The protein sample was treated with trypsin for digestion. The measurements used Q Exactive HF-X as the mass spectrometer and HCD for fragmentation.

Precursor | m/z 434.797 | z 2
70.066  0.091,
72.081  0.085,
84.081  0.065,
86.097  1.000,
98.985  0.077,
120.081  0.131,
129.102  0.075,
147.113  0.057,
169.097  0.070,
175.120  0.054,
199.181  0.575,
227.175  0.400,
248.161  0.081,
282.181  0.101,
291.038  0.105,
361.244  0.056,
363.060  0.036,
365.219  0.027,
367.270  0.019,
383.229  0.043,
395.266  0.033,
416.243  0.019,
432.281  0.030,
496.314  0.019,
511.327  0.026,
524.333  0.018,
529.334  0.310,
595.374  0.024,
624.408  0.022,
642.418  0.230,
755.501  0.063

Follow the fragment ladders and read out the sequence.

The precursor sits at m/z 434.797 with charge 2+, so the neutral mass is 867.579 Da.

The y series goes from the C-terminus, and its starting value is water plus a proton (19.018):
y1 147.113: +128.095 = K
y2 248.161: +101.048 = T
y3 361.244: +113.083 = L/I
y4 432.281: +71.037 = A
y5 529.334: +97.053 = P
y6 642.418: +113.084 = L/I
y7 755.501: +113.083 = L/I
Gap between the last y ion and the whole peptide (MH+): 113.09 = L/I

The peptide that matches is ILLPALTK, with a calculated mass of 867.579 Da. Caveat: nothing in these steps tells L from I.

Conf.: 99%
Assignments:
70.07  immonium P
84.08  immonium K-NH3
86.10  immonium L/I
129.10  y1-H2O+
147.11  y1+
169.10  internal-PA
199.18  a2+
227.18  b2+
248.16  y2+
282.18  internal-LPA
361.24  y3+
383.23  internal-PALT
395.27  internal-LLPA
432.28  y4+
511.33  y5-H2O+
529.33  y5+
624.41  y6-H2O+
642.42  y6+
755.50  y7+